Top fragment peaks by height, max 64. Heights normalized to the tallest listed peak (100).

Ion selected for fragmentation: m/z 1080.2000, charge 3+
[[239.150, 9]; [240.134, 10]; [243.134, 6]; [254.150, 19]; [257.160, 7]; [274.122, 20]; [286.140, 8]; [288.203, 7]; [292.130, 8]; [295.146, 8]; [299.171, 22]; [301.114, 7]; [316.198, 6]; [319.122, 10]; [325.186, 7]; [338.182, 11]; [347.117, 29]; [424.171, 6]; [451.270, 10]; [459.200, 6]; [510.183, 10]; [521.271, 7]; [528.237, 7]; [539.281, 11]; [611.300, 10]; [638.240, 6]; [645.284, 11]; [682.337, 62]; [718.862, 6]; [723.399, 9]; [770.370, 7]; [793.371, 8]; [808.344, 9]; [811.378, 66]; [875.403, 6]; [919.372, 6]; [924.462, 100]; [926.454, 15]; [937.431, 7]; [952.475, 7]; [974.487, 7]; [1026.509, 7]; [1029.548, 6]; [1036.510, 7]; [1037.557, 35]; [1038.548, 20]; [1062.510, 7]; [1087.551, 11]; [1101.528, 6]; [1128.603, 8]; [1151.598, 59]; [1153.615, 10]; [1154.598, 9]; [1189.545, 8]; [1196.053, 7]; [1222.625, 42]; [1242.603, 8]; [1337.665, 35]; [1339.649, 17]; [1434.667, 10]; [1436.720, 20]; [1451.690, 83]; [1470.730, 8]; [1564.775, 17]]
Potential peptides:
1) GQIC(cam)WYQKPGVGLDAINDANLLEAC(cam)IYR with an M+1 precursor (0.85)
2) GQIC(cam)WYQ(deam)KPGVGLDAINDANLLEAC(cam)IYR (0.05)
Deamidation and a 13C precursor both add about 1 Da.
Theoretical neutral mass: 3236.5747 Da
Matched intensity: 74%
Bond coverage: 17 of 27
Protein match: Farnesyl pyrophosphate synthase (FDPS, P14324)
Measured neutral mass: 3237.578 Da (M+1 peak)
Order not shown by the fragments: G1-I3, Q7-K8, P9-A15, Y27-R28
Fragment ions for the first candidate: 243.134 LE internal | 254.150 PGV internal | 257.160 QK internal | 274.122 IC(cam) internal | 286.140 GLD internal | 292.130 YQ internal | 299.171 b3 | 301.114 NDA internal | 319.122 C(cam)W-CO internal | 338.182 y2 | 347.117 C(cam)W internal | 451.270 y3 | 459.200 b4 | 510.183 C(cam)WY internal | 539.281 PGVGLD internal | 611.300 y4 | 638.240 C(cam)WYQ internal | 645.284 b5 | 682.337 y5 | 793.371 y6-H2O | 808.344 b6 | 811.378 y6 | 919.372 b7-NH3 | 924.462 y7 | 952.475 y17-NH3^2 | 1037.557 y8 | 1087.551 y20^2 | 1151.598 y9 | 1222.625 y10 | 1337.665 y11 | 1434.667 y12-NH3 | 1451.690 y12 | 1470.730 b13-NH3 | 1564.775 y13

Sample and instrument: Sample organism: Homo sapiens. Sample conditions: material: colon mucosa biopsy (sigmoid); clinical group: ulcerative colitis (non-inflamed tissue); method: nanoLC C18, Q Exactive Plus, positive DDA, label-free. Proteolytic enzyme: trypsin. Tandem mass spectra were obtained by HCD.